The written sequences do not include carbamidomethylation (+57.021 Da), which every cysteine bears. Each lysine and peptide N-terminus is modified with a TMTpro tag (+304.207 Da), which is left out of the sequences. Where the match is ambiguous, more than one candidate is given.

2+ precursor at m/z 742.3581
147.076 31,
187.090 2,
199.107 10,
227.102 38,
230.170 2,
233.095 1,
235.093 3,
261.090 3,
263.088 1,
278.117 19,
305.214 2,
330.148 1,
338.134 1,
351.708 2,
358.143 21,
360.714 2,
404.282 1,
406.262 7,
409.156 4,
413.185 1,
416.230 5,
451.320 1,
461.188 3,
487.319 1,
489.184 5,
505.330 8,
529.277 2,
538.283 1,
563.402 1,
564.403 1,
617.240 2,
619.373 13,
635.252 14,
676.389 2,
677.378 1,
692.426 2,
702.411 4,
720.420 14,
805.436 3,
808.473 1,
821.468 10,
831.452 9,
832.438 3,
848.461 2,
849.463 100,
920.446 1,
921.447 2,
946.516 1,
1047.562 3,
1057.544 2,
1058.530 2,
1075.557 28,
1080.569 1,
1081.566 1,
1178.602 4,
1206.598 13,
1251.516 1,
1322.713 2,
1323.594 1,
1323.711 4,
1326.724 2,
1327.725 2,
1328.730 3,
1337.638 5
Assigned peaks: {"y(1)": 147.076, "int. EP-CO": 199.107, "int. EP": 227.102, "int. MM-CO": 235.093, "y(2)-NH3": 261.090, "int. MM": 263.088, "y(2)": 278.117, "cleaved tag": 305.214, "int. PEM": 358.143, "b(1)": 406.262, "y(3)": 409.156, "b(2)-H2O": 487.319, "int. PEMM": 489.184, "b(2)": 505.330, "y(5)-H2O": 617.240, "b(3)": 619.373, "y(5)": 635.252, "a(4)": 692.426, "b(4)-H2O": 702.411, "b(4)": 720.420, "a(5)": 821.468, "b(5)-H2O": 831.452, "b(5)-NH3": 832.438, "b(5)": 849.463, "b(6)": 946.516, "a(7)": 1047.562, "b(7)-H2O": 1057.544, "b(7)-NH3": 1058.530, "b(7)": 1075.557, "a(8)": 1178.602, "b(8)": 1206.598, "b(9)": 1337.638}
Proposed sequence: TVNTEPEMMQ (high, 99%)
PTMs: only the fixed ones | Calculated mass: 1482.7019 Da | Matched intensity: 86% | Bond coverage: 9 of 9 | Termini: one end was not made by the enzyme

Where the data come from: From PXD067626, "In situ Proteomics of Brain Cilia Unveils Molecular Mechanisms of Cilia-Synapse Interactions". Organism of origin: Mus musculus. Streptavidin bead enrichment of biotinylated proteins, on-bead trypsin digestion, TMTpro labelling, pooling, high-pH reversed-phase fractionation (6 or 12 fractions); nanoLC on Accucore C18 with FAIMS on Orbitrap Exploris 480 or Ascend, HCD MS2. Experimental condition: extract: streptavidin-enriched biotinylated proteins; fraction: fraction 1. Digestion was done with trypsin. For these spectra the fragmentation method was HCD.